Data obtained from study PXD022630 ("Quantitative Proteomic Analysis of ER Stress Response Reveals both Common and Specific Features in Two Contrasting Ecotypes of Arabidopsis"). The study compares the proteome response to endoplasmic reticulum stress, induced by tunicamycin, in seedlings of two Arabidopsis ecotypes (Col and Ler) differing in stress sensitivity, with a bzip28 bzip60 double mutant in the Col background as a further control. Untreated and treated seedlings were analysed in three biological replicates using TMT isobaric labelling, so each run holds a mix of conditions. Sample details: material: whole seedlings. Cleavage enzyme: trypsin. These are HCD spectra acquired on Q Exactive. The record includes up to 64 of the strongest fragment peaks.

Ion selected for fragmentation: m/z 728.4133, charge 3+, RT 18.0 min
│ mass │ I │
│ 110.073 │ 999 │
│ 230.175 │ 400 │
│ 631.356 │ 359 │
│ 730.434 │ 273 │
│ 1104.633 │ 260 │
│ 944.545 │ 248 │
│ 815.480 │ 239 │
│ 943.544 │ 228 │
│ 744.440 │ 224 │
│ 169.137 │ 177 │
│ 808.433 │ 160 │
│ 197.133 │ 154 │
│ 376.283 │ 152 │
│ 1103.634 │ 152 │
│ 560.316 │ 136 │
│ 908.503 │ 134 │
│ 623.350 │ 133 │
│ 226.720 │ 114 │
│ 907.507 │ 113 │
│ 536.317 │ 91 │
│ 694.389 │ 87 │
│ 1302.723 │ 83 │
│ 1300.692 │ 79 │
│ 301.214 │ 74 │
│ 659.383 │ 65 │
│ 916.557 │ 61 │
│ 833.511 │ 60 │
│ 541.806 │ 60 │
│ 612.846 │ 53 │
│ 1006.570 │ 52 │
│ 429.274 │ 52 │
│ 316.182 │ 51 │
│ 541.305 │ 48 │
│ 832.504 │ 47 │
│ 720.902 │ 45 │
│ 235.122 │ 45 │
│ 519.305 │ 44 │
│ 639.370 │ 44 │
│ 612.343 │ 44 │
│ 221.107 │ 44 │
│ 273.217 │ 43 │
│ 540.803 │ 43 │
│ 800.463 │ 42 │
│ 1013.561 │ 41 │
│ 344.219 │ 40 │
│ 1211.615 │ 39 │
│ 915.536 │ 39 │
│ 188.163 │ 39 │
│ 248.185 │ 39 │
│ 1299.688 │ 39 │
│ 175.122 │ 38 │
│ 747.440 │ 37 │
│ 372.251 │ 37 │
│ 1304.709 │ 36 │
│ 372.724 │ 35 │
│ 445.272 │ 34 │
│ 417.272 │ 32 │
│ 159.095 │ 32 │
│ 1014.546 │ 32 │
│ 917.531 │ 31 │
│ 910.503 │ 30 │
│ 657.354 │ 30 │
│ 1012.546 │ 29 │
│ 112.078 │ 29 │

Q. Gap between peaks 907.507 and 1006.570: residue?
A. The gap comes to 99.063. The residue that fits is valine (V), residue mass 99.068.

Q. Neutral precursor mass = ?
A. The calculation (m/z − 1.00728) × 3 returns 2182.218 Da.

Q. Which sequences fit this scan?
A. [TMT6plex]-AAGMALAQHPVVNASC[Carbamidomethyl]K[TMT6plex]
Confidence: 99%
Also possible: none

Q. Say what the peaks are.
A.
imm(H): 110.073
internal PV-CO: 169.137
internal PV: 197.133
cleaved tag: 230.175
internal HP: 235.122
a1: 273.217
b1: 301.214
b2: 372.251
y1: 376.283
b3: 429.274
y2: 536.317
b9^2+: 540.803
b9^2+ M+1: 541.305
b9^2+ M+2: 541.806
b4: 560.316
y3: 623.350
b5: 631.356
y4: 694.389
b6: 744.440
y5: 808.433
b7: 815.480
y6: 907.507
a8: 915.536
b8: 943.544
b8 M+1: 944.545
y7: 1006.570
y8: 1103.634

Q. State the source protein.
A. Dihydrolipoyllysine-residue acetyltransferase component 4 of pyruvate dehydrogenase complex, chloroplastic (LTA2, Q9SQI8), residues 316 to 332; number of other genes with the same peptide: 2.